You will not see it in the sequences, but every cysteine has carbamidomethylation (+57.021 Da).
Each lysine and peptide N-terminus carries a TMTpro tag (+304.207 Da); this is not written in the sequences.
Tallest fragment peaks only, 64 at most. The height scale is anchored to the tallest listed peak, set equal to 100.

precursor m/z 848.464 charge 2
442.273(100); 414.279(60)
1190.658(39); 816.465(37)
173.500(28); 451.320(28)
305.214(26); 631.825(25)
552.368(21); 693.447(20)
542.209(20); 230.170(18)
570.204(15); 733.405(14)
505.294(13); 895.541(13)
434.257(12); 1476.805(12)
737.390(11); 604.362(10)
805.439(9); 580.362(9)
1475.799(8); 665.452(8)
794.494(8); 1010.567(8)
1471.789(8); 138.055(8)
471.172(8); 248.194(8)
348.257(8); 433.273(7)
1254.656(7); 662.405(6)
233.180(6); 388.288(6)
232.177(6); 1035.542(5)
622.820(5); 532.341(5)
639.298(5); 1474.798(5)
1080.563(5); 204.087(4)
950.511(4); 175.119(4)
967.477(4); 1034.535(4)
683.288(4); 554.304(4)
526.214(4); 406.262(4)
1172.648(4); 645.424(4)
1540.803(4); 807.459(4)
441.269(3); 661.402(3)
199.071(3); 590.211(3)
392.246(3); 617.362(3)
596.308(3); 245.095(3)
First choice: HPM[Oxidation]DTEITK
Match probability: 99%
Elemental formula: C61[13C]14H124N14[15N]4O23S | Calculated mass: 1694.9159 Da | Share of listed intensity explained: 50% | From protein: AP-2 complex subunit alpha-2 (Ap2a2, P18484) | Position in protein: 858-866 | Order not shown by the fragments: P2-M3
Ion assignments:
mz,ion
305.214,cleaved tag
414.279,a1
442.273,b1
451.320,y1
552.368,y2
590.211,int. PM[Oxidation]DTE
665.452,y3
737.390,b4-CH4SO
794.494,y4
816.465,precursor-CH4SO++
895.541,y5
967.477,b6-CH4SO
1010.567,y6
1080.563,b7-CH4SO
1190.658,y8-CH4SO
1254.656,y8

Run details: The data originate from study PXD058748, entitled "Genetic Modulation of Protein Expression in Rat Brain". The sample analysed here came from Rattus norvegicus. Recorded for this sample: material: whole brain. enzyme=trypsin. MS/MS on Orbitrap Fusion, fragmentation by HCD.